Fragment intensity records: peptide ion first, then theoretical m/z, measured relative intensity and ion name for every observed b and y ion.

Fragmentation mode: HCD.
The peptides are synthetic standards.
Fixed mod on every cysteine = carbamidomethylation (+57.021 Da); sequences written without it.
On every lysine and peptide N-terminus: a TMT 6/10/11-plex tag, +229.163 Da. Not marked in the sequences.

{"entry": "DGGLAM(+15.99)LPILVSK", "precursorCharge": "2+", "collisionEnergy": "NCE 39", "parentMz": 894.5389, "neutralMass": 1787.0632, "ms2": [[345.20, 0.440, "b1"], [376.28, 0.510, "y1"], [402.22, 0.120, "b2"], [459.24, 0.380, "b3"], [463.31, 1.000, "y2"], [562.38, 0.510, "y3"], [572.32, 0.580, "b4"], [643.36, 0.770, "b5"], [675.46, 0.400, "y4"], [788.54, 0.040, "y5"], [790.40, 0.360, "b6"], [885.60, 0.970, "y6"], [903.48, 0.210, "b7"], [998.68, 0.140, "y7"], [1000.53, 0.010, "b8"], [1113.62, 0.040, "b9"], [1145.72, 0.020, "y8"], [1226.70, 0.030, "b10"], [1325.77, 0.010, "b11"]]}

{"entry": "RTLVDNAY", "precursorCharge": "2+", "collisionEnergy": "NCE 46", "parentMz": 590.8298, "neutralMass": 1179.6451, "ms2": [[182.08, 0.380, "y1"], [253.12, 0.050, "y2"], [350.24, 0.060, "b4++"], [386.27, 0.100, "b1"], [407.75, 1.000, "b5++"], [464.77, 0.140, "b6++"], [600.40, 0.130, "b3"], [699.47, 0.090, "b4"], [814.50, 0.360, "b5"], [928.54, 0.110, "b6"]]}

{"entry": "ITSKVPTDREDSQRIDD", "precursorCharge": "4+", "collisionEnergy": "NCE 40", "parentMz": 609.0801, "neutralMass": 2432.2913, "ms2": [[134.04, 0.130, "y1"], [249.07, 0.190, "y2"], [343.25, 0.230, "b1"], [444.30, 0.170, "b2"], [444.80, 0.950, "b4++"], [486.30, 0.130, "b9+++"], [494.33, 1.000, "b5++"], [518.26, 0.060, "y4"], [529.32, 0.090, "b10+++"], [531.33, 0.050, "b3"], [567.26, 0.560, "y9++"], [567.66, 0.840, "b11+++"], [593.38, 0.120, "b7++"], [596.67, 0.130, "b12+++"], [624.78, 0.050, "y10++"], [639.35, 0.260, "b13+++"], [646.32, 0.060, "y5"], [650.90, 0.530, "b8++"], [664.01, 0.040, "y15+++"], [697.69, 0.210, "y16+++"], [723.83, 0.110, "y12++"], [733.35, 0.680, "y6"], [848.37, 0.170, "y7"], [958.53, 0.060, "b13++"], [977.42, 0.100, "y8"], [995.51, 0.040, "y15++"]]}

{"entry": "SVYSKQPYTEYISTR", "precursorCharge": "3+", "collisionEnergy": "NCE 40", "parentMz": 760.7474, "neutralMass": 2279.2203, "ms2": [[175.12, 0.900, "y1"], [276.17, 0.110, "y2"], [317.20, 0.730, "b1"], [363.20, 0.170, "y3"], [476.28, 0.140, "y4"], [512.32, 0.450, "b5++"], [576.34, 0.860, "b6++"], [579.33, 0.400, "b3"], [624.87, 0.050, "b7++"], [639.35, 0.440, "y5"], [666.37, 0.230, "b4"], [706.40, 0.270, "b8++"], [756.93, 0.180, "b9++"], [768.39, 0.190, "y6"], [807.94, 0.190, "y11++"], [821.45, 0.520, "b10++"], [851.45, 0.140, "y12++"], [869.44, 0.260, "y7"], [902.98, 0.120, "b11++"], [932.99, 0.100, "y13++"], [959.52, 0.040, "b12++"], [982.52, 0.070, "y14++"], [1023.62, 0.050, "b5"], [1032.50, 0.170, "y8"], [1053.56, 0.140, "b14++"], [1129.55, 1.000, "y9"], [1151.68, 0.090, "b6"], [1257.61, 0.180, "y10"]]}

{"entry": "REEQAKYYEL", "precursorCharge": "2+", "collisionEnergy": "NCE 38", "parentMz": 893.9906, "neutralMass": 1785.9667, "ms2": [[386.27, 0.360, "b1"], [515.31, 0.130, "b2"], [600.86, 0.720, "b6++"], [644.36, 0.470, "b3"], [682.39, 0.690, "b7++"], [763.92, 0.490, "b8++"], [772.42, 0.130, "b4"], [828.44, 1.000, "b9++"], [843.45, 0.210, "b5"], [944.53, 0.190, "y5"], [1015.57, 0.130, "y6"], [1143.62, 0.140, "y7"], [1272.67, 0.100, "y8"], [1401.71, 0.140, "y9"]]}

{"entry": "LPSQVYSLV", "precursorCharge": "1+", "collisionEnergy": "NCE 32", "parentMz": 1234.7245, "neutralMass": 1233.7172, "ms2": [[231.17, 0.010, "y2"], [343.25, 1.000, "b1"], [440.31, 0.060, "b2"], [481.27, 0.020, "y4"], [527.34, 0.150, "b3"], [655.40, 0.690, "b4"], [754.47, 0.610, "b5"], [892.48, 0.160, "y8"], [917.53, 0.390, "b6"], [1004.56, 0.370, "b7"], [1117.65, 0.190, "b8"]]}

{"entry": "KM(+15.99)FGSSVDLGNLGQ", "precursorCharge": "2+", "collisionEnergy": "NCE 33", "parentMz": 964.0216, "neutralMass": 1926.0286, "ms2": [[147.08, 0.140, "y1"], [204.10, 0.180, "y2"], [317.18, 0.110, "y3"], [431.22, 0.020, "y4"], [488.25, 0.050, "y5"], [587.43, 0.150, "b1"], [601.33, 0.050, "y6"], [606.35, 0.110, "b7++"], [663.86, 1.000, "b8++"], [716.36, 0.010, "y7"], [720.40, 0.250, "b9++"], [734.46, 0.030, "b2"], [748.91, 0.360, "b10++"], [805.93, 0.930, "b11++"], [862.48, 0.210, "b12++"], [881.53, 0.020, "b3"], [890.99, 0.120, "b13++"], [938.55, 0.020, "b4"], [1025.59, 0.030, "b5"], [1112.62, 0.040, "b6"], [1211.69, 0.050, "b7"], [1326.71, 0.080, "b8"], [1439.80, 0.020, "b9"], [1496.82, 0.020, "b10"], [1610.86, 0.010, "b11"]]}

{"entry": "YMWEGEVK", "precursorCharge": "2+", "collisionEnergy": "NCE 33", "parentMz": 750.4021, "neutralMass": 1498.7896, "ms2": [[376.28, 0.820, "y1"], [393.23, 1.000, "b1"], [475.34, 0.460, "y2"], [524.27, 0.700, "b2"], [604.39, 0.110, "y3"], [661.41, 0.630, "y4"], [710.35, 0.330, "b3"], [790.45, 0.420, "y5"], [839.40, 0.410, "b4"], [896.42, 0.130, "b5"], [976.53, 0.410, "y6"], [1025.46, 0.320, "b6"], [1107.57, 0.310, "y7"], [1124.53, 0.140, "b7"]]}

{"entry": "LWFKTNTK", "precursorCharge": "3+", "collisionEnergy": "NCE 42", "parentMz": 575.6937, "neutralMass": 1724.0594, "ms2": [[343.25, 1.000, "b1"], [376.28, 0.460, "y1"], [477.32, 0.240, "y2"], [517.33, 0.090, "b4++"], [525.34, 0.130, "y5++"], [529.33, 0.330, "b2"], [567.86, 0.030, "b5++"], [591.37, 0.240, "y3"], [598.87, 0.220, "y6++"], [624.88, 0.080, "b6++"], [675.40, 0.070, "b7++"], [676.40, 0.150, "b3"], [691.91, 0.290, "y7++"], [692.41, 0.620, "y4"], [1049.67, 0.030, "y5"], [1196.74, 0.030, "y6"]]}

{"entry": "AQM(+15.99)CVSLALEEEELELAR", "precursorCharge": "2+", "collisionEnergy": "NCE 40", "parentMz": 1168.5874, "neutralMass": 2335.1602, "ms2": [[175.12, 0.840, "y1"], [246.16, 0.170, "y2"], [301.21, 1.000, "b1"], [359.24, 0.510, "y3"], [429.27, 0.960, "b2"], [488.28, 0.130, "y4"], [576.30, 0.070, "b3"], [601.37, 0.540, "y5"], [730.41, 0.380, "y6"], [736.33, 0.130, "b4"], [835.40, 0.080, "b5"], [859.45, 0.520, "y7"], [922.43, 0.110, "b6"], [988.49, 0.400, "y8"], [1035.52, 0.080, "b7"], [1106.55, 0.160, "b8"], [1117.54, 0.210, "y9"], [1219.64, 0.050, "b9"], [1230.62, 0.320, "y10"], [1301.66, 0.430, "y11"], [1348.68, 0.030, "b10"], [1414.74, 0.260, "y12"], [1501.77, 0.510, "y13"], [1600.84, 0.350, "y14"], [1760.87, 0.170, "y15"]]}

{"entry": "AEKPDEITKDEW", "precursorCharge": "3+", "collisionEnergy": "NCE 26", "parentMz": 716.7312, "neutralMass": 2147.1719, "ms2": [[394.26, 0.130, "b3++"], [430.25, 0.060, "b2"], [500.30, 1.000, "b5++"], [564.82, 0.160, "b6++"], [621.36, 0.100, "b7++"], [671.88, 0.050, "b8++"], [806.42, 0.040, "y4"], [859.97, 0.100, "y10++"], [907.47, 0.090, "y5"], [924.49, 0.050, "y11++"], [1020.56, 0.060, "y6"], [1149.60, 0.460, "y7"], [1361.68, 0.090, "y9"]]}

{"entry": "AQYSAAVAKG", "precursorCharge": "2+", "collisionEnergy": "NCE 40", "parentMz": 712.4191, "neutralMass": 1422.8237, "ms2": [[301.21, 0.880, "b1"], [429.27, 0.990, "b2"], [433.30, 0.350, "y2"], [504.33, 0.620, "y3"], [592.33, 0.350, "b3"], [603.40, 0.320, "y4"], [674.44, 0.340, "y5"], [674.90, 0.120, "b9++"], [679.36, 0.470, "b4"], [745.48, 0.220, "y6"], [750.40, 0.640, "b5"], [821.44, 1.000, "b6"], [832.51, 0.280, "y7"], [920.50, 0.430, "b7"], [991.54, 0.260, "b8"], [995.57, 0.170, "y8"], [1123.63, 0.080, "y9"]]}

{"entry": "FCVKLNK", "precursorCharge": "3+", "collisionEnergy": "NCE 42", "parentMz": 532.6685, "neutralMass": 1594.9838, "ms2": [[376.28, 0.820, "y1"], [377.24, 0.630, "b1"], [480.83, 0.430, "y4++"], [490.32, 1.000, "y2"], [497.30, 0.450, "b4++"], [530.37, 0.280, "y5++"], [537.27, 0.730, "b2"], [553.84, 0.180, "b5++"], [603.40, 0.830, "y3"], [610.38, 0.920, "y6++"], [636.34, 0.390, "b3"], [960.66, 0.080, "y4"]]}

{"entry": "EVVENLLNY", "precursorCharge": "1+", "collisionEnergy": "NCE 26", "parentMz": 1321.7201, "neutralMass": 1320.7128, "ms2": [[359.21, 0.100, "b1"], [458.28, 0.220, "b2"], [557.35, 0.360, "b3"], [686.39, 0.430, "b4"], [800.44, 0.570, "b5"], [913.52, 1.000, "b6"], [1026.60, 0.920, "b7"], [1140.65, 0.490, "b8"]]}